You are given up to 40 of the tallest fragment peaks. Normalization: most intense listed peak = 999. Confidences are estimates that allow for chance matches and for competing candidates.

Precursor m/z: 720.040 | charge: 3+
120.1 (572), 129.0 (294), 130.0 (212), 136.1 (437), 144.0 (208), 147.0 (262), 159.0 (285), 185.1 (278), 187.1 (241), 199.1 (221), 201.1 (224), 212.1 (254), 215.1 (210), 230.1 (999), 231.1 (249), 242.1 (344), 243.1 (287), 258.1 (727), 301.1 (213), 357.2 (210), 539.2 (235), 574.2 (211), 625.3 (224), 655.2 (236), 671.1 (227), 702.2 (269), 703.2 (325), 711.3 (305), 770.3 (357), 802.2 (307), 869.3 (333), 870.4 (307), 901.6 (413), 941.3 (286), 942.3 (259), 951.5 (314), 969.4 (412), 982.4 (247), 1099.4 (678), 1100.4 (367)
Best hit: [Carbamidomethyl]-SLVAQTIAAFSAASTDKYEK (25%); anything else (75%)
Fragment ions: 120.1: F immonium, 129.0: y1-H2O+, 136.1: Y immonium, 147.0: y1+, 230.1: a2+, 258.1: b2+, 357.2: b3+, 539.2: b5-NH3+, 574.2: b11++, 770.3: b7+, 802.2: y15++, 870.4: y7+, 901.6: y17++, 941.3: y8+, 1099.4: y10+, 1100.4: y10+ 13C

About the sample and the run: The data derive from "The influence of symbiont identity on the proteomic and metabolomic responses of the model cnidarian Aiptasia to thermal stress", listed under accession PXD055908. Sampled organism(s): Exaiptasia diaphana. Sample details: material: host tissue fraction (symbionts removed). The digestion used trypsin. The instrument in this experiment was Orbitrap Fusion Lumos; ions were fragmented by HCD. Expect fragment mass errors of up to 0.5 m/z.